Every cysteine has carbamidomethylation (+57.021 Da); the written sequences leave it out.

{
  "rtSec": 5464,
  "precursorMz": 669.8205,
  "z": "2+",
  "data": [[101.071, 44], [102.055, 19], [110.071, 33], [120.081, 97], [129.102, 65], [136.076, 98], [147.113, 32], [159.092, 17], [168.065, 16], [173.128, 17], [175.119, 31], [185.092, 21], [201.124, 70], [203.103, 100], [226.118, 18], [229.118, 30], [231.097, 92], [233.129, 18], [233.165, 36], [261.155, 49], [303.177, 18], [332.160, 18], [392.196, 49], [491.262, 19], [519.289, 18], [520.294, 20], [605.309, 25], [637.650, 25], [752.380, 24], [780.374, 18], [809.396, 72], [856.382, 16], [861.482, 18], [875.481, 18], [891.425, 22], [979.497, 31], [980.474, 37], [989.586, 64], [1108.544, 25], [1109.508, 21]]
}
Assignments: 102.055 (E immonium) | 120.081 (F immonium) | 129.102 (y1-H2O+) | 147.113 (y1+) | 203.103 (a2+) | 231.097 (b2+) | 261.155 (y3+) | 392.196 (y4+) | 491.262 (y5+) | 605.309 (y6+) | 752.380 (y7+) | 809.396 (y8+) | 979.497 (y10+) | 1108.544 (y11+)
Candidate: TEEGLGFNVMGGK
Probability: 0.99
Alternative assignments: none found
Mods: none
Theoretical neutral mass: 1337.6286 Da
Mass error: -1.6 ppm
Intensity explained: 48%
Backbone bonds with an ion: 9 of 12
Source protein: Protein lin-7 homolog (DPMN_011334, A0A9D4N4V4)
Position in protein: 99-111
Neutral mass: 1337.626 Da
Stretches of unproven order: T1-E2, G4-L5

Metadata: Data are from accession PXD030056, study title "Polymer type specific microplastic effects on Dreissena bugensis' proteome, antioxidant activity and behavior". The origin of the sample is Dreissena rostriformis bugensis. Sample details: material: digestive gland. Digest: trypsin. Tandem mass spectra were obtained on Q Exactive HF-X.